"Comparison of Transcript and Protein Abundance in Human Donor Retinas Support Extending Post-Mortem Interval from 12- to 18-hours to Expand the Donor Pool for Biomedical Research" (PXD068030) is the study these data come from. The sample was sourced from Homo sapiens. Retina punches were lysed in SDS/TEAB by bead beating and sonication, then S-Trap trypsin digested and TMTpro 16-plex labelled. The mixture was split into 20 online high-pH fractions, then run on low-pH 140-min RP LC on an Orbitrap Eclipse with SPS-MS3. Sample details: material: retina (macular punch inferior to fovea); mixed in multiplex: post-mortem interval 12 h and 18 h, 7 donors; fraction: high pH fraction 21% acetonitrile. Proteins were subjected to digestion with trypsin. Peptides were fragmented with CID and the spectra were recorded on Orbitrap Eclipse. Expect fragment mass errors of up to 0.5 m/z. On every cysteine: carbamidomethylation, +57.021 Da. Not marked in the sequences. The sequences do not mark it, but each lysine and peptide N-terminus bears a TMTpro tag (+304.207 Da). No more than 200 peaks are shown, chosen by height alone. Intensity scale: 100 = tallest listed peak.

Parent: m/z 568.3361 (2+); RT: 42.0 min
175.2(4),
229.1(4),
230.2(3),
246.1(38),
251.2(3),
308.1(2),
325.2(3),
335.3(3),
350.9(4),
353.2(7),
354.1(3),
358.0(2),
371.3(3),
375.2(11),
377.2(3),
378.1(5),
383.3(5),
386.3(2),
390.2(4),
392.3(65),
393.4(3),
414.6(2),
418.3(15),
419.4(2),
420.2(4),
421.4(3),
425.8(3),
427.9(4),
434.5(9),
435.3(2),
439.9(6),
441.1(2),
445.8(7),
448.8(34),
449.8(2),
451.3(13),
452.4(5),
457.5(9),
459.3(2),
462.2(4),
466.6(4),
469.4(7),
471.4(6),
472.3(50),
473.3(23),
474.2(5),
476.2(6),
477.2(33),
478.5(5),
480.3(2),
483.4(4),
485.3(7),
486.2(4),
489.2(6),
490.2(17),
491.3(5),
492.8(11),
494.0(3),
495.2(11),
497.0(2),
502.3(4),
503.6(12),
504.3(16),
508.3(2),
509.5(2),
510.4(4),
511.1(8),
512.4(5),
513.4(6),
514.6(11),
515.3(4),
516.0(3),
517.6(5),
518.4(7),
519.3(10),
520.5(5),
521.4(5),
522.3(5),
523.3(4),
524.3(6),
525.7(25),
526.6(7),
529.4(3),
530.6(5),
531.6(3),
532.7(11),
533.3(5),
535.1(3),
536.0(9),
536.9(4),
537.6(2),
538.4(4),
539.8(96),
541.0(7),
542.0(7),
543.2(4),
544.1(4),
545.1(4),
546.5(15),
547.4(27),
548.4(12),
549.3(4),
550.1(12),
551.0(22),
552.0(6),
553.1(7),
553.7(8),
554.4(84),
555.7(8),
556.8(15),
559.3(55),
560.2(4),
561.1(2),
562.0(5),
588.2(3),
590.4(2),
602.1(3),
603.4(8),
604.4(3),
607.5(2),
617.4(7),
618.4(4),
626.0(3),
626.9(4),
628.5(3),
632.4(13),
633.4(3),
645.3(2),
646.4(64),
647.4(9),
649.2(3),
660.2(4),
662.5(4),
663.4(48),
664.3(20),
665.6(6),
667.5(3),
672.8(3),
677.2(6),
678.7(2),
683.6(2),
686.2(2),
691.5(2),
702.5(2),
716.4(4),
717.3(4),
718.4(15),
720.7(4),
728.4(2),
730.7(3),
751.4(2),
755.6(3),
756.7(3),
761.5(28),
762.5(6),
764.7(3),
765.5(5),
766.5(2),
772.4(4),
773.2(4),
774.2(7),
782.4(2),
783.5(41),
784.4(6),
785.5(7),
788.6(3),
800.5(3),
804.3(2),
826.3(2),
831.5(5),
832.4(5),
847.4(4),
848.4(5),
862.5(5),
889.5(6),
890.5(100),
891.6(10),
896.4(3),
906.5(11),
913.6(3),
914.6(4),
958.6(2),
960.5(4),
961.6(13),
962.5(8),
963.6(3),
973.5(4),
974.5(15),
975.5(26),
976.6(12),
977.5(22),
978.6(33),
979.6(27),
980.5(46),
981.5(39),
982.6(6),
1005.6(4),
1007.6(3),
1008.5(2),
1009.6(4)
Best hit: LTLEEAR - fairly confident, 90%
PTMs: only the fixed ones
Elemental formula: C43[13C]7H87N11[15N]2O16
Precursor mass error: +0.6 ppm
Bond coverage: 6 of 6
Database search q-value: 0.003
Order not shown by the fragments: none
What each peak is: y1 (175.2), y2 (246.1), y3 (375.2), b1 (418.3), b1 13C (419.4), y4 (504.3), b2 (519.3), precursor-H2O²⁺ (559.3), b3 (632.4), b3 13C (633.4), y6 (718.4), b4 (761.5), b4 13C (762.5), b5 (890.5), b5 13C (891.6), b6 (961.6), b6 13C (962.5)